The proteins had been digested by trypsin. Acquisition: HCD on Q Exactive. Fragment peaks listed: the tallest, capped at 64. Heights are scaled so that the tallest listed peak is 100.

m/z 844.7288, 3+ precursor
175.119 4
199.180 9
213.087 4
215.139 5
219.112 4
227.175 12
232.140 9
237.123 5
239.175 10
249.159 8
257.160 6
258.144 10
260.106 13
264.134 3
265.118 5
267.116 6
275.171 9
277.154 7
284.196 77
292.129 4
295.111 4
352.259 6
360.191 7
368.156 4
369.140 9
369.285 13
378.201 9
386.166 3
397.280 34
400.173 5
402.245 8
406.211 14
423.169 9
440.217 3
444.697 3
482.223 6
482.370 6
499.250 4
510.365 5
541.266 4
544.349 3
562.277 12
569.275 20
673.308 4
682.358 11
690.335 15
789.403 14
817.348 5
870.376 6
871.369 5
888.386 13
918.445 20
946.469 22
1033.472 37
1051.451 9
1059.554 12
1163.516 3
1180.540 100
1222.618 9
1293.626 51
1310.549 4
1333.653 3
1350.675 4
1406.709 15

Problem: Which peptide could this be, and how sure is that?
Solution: QAADLC[+57.0215]TGAYMQYITYLYMQK
Conf.: high

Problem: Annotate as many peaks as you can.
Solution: 275.171 = y(2), 406.211 = y(3), 569.275 = y(4), 682.358 = y(5), 946.469 = y(7), 1059.554 = y(8), 1222.618 = y(9), 1350.675 = y(10), 386.166 = b(4), 499.250 = b(5), 817.348 = b(8), 888.386 = b(9), 1051.451 = b(10), 1310.549 = b(12), 257.160 = y(2)-H2O, 258.144 = y(2)-NH3, 1333.653 = y(10)-NH3, 368.156 = b(4)-H2O, 369.140 = b(4)-NH3, 482.223 = b(5)-NH3, 870.376 = b(9)-H2O, 871.369 = b(9)-NH3, 292.129 = internal GAY, 360.191 = internal YIT-H2O, 378.201 = internal YIT, 423.169 = internal YMQ, 440.217 = internal YLY, 541.266 = internal YITY
Probably co-isolated: GILLIFDEVQC[+57.0215]GLGR, charge 2, m/z 845.46; its peaks: 175.119 = y(1), 232.140 = y(2), 284.196 = b(3), 397.280 = b(4), 402.245 = y(4), 510.365 = b(5), 562.277 = y(5), 690.335 = y(6), 789.403 = y(7), 918.445 = y(8), 1033.472 = y(9), 1180.540 = y(10), 1293.626 = y(11), 1406.709 = y(12)